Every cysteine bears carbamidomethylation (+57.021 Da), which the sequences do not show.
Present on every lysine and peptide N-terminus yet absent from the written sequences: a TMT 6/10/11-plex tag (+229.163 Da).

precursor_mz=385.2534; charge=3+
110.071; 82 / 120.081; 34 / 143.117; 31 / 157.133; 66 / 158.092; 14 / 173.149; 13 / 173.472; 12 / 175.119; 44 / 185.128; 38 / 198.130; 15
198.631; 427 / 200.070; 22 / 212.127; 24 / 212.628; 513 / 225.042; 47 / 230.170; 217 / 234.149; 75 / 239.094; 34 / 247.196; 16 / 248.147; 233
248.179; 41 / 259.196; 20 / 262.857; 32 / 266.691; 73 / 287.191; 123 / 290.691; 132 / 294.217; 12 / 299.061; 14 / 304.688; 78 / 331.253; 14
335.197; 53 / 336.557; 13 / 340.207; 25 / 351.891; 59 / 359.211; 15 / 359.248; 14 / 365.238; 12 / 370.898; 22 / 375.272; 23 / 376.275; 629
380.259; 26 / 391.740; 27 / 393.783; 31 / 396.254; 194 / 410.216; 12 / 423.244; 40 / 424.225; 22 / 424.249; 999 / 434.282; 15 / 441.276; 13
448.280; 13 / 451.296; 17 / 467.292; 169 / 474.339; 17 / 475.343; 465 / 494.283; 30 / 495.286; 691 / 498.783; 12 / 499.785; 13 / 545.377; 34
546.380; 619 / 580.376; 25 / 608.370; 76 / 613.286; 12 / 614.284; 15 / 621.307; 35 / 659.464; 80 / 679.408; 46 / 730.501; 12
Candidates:
* GHALAVK (99%)
Chemical formula: C47[13C]8H94N12[15N]2O12
Theoretical neutral mass: 1152.7385 Da
Precursor mass error: -0.1 ppm
Intensity explained: 76%
Bonds covered: 6 of 6
Organism: Chaetomium thermophilum
Order taken from the database: none
Annotated peaks:
376.275: y1
475.343: y2
546.380: y3
659.464: y4
730.501: y5
434.282: y6^2+
287.191: b1
424.249: b2
212.628: b2^2+
495.286: b3
248.147: b3^2+
608.370: b4
304.688: b4^2+
679.408: b5
340.207: b5^2+
359.248: y1-NH3
259.196: a1
396.254: a2
467.292: a3
580.376: a4
157.133: int(AL-CO)
185.128: int(AL)
110.071: H immonium
230.170: tag ion

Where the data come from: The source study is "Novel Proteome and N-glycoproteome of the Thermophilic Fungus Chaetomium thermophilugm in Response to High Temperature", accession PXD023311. Sample: Thermochaetoides thermophila. The sample: strain: CGMCC 3.17990; material: mycelium; medium: CCM medium; time: 3 days growth; temperature: 30, 50 and 55 °C mixed in one TMT set; fraction: 18. The peptides come from proteins digested with trypsin. MS instrument: Q Exactive Plus | fragmentation: HCD.